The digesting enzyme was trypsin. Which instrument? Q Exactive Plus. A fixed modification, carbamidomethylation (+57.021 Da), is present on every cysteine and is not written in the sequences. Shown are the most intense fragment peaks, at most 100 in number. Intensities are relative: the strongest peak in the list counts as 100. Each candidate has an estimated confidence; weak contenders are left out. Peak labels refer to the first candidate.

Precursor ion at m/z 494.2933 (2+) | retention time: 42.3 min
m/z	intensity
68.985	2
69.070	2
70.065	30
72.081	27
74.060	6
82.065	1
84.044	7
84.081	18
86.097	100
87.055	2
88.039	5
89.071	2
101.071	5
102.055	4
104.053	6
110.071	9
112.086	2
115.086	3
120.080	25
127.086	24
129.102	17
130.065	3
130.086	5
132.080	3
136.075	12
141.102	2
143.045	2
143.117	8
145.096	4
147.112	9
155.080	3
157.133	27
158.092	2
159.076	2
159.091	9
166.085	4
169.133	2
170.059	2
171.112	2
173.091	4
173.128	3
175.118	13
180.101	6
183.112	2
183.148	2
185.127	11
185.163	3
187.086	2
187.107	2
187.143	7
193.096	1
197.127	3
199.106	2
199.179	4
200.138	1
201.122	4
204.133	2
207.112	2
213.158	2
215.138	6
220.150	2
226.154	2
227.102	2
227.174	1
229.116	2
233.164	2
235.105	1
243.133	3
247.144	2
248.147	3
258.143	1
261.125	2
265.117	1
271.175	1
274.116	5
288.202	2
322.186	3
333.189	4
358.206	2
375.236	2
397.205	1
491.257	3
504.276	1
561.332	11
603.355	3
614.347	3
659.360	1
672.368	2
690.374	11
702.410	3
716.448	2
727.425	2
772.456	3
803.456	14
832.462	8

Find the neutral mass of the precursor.
First m/z − 1.00728, then × 2: 986.572 Da.

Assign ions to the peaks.
  175.118 y1 +R
  288.202 y2 +L
  375.236 y3 +S
  561.332 y5 +SV
  690.374 y6 +E
  803.456 y7 +L
  185.127 b2 +AI
  158.092 y1-NH3
  271.175 y2-NH3
  358.206 y3-NH3
  672.368 y6-H2O
  157.133 a2
  72.081 Imm-V
  84.044 Imm-E-H2O
  86.097 Imm-L/I
  102.055 Imm-E
  112.086 Imm-R-NH3

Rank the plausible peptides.
AILESVSLR
Estimated confidence: 0.98
Alternative assignments: none found

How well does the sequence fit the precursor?
From the calculated m/z, 494.2953, an error of -4.0 ppm follows.

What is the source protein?
Uncharacterized protein (PHATRDRAFT_20872, B7G1J7), residues 464 to 472.

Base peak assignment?
m/z 86.097 represents Imm-L/I, namely the immonium ion of leucine or isoleucine.

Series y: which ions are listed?
y1, y2, y3, y5, y6 and y7.